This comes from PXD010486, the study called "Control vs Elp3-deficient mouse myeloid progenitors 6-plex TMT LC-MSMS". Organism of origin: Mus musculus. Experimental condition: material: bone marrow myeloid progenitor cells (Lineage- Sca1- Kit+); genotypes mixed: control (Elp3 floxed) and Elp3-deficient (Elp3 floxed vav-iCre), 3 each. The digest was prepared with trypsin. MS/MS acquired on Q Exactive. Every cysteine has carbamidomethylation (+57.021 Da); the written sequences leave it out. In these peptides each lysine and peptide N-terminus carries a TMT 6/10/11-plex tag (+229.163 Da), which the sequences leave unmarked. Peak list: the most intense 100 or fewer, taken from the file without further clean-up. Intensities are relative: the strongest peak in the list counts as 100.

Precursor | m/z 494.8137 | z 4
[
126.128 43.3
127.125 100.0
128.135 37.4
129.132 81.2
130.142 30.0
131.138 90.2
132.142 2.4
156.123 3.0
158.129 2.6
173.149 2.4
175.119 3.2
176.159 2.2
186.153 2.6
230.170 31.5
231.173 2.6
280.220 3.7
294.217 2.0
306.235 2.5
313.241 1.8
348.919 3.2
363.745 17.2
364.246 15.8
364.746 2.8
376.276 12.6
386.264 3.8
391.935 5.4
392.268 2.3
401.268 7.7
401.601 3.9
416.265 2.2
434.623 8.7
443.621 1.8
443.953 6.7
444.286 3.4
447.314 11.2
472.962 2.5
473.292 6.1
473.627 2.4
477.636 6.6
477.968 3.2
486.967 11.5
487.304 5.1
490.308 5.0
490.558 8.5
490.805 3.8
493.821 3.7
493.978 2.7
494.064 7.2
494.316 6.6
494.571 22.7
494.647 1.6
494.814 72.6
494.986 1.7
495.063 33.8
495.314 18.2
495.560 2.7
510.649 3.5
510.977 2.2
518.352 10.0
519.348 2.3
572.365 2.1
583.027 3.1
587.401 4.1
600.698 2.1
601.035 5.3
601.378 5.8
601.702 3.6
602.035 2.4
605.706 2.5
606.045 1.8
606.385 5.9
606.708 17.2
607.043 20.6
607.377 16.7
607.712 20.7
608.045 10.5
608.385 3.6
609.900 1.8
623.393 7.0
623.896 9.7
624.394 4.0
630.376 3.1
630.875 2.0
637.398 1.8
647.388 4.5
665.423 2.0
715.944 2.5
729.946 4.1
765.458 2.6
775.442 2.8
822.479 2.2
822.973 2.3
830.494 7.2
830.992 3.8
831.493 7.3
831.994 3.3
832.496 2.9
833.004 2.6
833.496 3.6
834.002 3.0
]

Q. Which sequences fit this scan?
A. KKQEQEAAK (confidence 0.99)

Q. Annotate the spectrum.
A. tag reporter 126.128, tag reporter 127.125, tag reporter 128.135, tag reporter 129.132, tag reporter 130.142, tag reporter 131.138, tag reporter 13C 132.142, tag ion 230.170, tag ion 13C 231.173, b1++ 294.217, y1 376.276, b4+++ 401.268, b4+++ 13C 401.601, b5+++ 443.953, b5+++ 13C 444.286, y2 447.314, b6+++ 486.967, b6+++ 13C 487.304, prec-H2O++++ 490.308, prec-NH3++++ 490.558, prec-NH3++++ 13C 490.805, prec++++ 494.814, prec++++ 13C 495.063, prec++++ 13C2 495.314, prec++++ 13C3 495.560, b7+++ 510.649, y3 518.352, y4-NH3 630.376, y4 647.388, b5++ 665.423, b6++ 729.946, b7++ 765.458, y5 775.442

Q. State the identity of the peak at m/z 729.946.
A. At m/z 729.946 the ion is b6++, which denotes the first 6 residues (KKQEQE), charge 2+.

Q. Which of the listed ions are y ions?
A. y1, y2, y3, y4 and y5.